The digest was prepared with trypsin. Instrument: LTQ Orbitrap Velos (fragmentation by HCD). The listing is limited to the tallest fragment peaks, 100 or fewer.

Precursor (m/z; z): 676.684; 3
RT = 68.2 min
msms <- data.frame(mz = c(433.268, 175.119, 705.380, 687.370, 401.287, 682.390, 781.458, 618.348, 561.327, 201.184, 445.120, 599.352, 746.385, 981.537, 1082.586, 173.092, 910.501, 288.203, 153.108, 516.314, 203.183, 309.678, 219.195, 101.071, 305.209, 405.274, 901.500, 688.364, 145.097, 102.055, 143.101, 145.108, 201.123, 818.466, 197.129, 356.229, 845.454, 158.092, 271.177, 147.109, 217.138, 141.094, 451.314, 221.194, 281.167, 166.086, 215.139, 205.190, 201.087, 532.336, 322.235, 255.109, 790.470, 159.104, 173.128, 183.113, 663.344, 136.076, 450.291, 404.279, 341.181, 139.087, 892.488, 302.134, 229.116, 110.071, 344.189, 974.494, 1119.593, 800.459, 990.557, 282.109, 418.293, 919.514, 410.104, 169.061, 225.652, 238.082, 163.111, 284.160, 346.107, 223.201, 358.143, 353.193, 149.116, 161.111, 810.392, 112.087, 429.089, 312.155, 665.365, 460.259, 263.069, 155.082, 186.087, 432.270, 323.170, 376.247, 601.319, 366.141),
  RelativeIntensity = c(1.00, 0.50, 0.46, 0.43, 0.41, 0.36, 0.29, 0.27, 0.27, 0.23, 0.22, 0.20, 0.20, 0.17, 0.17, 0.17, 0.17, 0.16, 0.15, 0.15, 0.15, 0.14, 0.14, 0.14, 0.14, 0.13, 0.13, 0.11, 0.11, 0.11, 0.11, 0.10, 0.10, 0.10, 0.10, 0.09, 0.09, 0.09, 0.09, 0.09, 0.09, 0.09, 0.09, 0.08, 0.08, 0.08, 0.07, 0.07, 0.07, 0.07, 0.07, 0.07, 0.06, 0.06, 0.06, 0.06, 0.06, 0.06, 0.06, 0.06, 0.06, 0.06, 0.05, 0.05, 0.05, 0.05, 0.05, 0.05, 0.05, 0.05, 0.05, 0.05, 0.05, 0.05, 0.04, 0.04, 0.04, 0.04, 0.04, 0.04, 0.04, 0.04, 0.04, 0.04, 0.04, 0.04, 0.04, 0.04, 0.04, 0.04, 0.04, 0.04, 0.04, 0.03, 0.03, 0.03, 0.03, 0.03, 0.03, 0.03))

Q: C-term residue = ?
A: Arginine, symbol R.

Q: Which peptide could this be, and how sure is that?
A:
  [iTRAQ8plex]-QQGSITAEVM[Oxidation]M[Oxidation]DILR [99%]

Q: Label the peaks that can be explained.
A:
m/z 101.071: Imm-Q
m/z 102.055: Imm-E
m/z 112.087: Imm-R-NH3
m/z 145.097: internal-TA-CO
m/z 155.082: internal-TA-H2O
m/z 158.092: y1-NH3
m/z 173.092: internal-TA
m/z 173.128: internal-SI-CO
m/z 175.119: y1
m/z 183.113: internal-SI-H2O
m/z 186.087: internal-QG
m/z 197.129: internal-IT-H2O
m/z 201.087: internal-AE
m/z 201.123: internal-SI
m/z 215.139: internal-IT
m/z 229.116: internal-EV
m/z 263.069: internal-M[Oxidation]D
m/z 271.177: y2-NH3
m/z 288.203: y2
m/z 302.134: internal-TAE
m/z 305.209: tag ion
m/z 323.170: y5-H2O^2
m/z 401.287: y3
m/z 405.274: a1
m/z 410.104: internal-M[Oxidation]M[Oxidation]D
m/z 433.268: b1
m/z 516.314: y4
m/z 561.327: b2
m/z 599.352: y5-CH4SO
m/z 601.319: b3-NH3
m/z 618.348: b3
m/z 663.344: y5
m/z 687.370: b4-H2O
m/z 688.364: b4-NH3
m/z 705.380: b4
m/z 746.385: y6-CH4SO
m/z 790.470: a5
m/z 800.459: b5-H2O
m/z 810.392: y6
m/z 818.466: b5
m/z 845.454: y7-CH4SO
m/z 901.500: b6-H2O
m/z 919.514: b6
m/z 974.494: y8-CH4SO
m/z 990.557: b7
m/z 1119.593: b8

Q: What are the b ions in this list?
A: b1, b2, b3, b4, b5, b6, b7 and b8.

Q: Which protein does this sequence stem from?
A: Secernin-2 (Scrn2, Q6AYR8, Rattus norvegicus), residues 256 to 270.

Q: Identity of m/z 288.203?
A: The peak at m/z 288.203 is assigned to y2, which represents the last 2 residues (LR), charge 1+.